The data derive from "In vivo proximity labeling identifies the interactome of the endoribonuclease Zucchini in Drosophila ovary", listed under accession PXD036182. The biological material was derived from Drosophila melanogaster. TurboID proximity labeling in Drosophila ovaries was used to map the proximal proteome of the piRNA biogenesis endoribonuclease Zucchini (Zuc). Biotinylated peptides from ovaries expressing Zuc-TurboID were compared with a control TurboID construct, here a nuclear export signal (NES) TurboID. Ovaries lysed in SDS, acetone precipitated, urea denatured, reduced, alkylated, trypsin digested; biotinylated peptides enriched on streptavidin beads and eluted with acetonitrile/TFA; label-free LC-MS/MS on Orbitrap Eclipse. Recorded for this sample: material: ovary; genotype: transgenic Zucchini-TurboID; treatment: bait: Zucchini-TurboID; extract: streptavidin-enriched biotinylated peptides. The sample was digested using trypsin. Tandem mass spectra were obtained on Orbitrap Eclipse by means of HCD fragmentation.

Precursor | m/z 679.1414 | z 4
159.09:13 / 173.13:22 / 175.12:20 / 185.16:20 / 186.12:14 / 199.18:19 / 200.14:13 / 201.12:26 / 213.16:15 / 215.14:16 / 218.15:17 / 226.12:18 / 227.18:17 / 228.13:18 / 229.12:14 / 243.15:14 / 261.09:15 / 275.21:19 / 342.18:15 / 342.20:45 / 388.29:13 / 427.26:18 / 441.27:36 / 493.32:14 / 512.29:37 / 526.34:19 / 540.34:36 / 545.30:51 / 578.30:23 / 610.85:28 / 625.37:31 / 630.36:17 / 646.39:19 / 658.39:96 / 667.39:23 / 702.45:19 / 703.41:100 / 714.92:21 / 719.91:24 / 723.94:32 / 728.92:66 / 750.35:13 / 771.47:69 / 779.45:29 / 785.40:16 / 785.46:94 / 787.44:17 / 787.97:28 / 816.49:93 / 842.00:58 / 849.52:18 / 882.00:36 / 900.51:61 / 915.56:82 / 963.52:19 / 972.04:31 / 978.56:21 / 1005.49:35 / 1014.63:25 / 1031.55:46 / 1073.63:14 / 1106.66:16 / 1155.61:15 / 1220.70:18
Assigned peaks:
y(2)-H2O 200.14
y(2)-NH3 201.12
y(2) 218.15
b(3)-NH3 226.12
int. AGV 228.13
b(3) 243.15
b(6) 526.34
y(5) 545.30
y(6) 658.39
b(16)-H2O^2+ 719.91
b(16)^2+ 728.92
y(7) 771.47
b(17)^2+ 785.46
b(9) 787.44
b(18)^2+ 842.00
y(8) 900.51
b(20)-NH3^2+ 963.52
b(20)^2+ 972.04
y(9) 1031.55
Peptide candidates: {"GGKIGLFGGAGVGK(cam)TVLIMELINNVAK": "speculative, 35%"}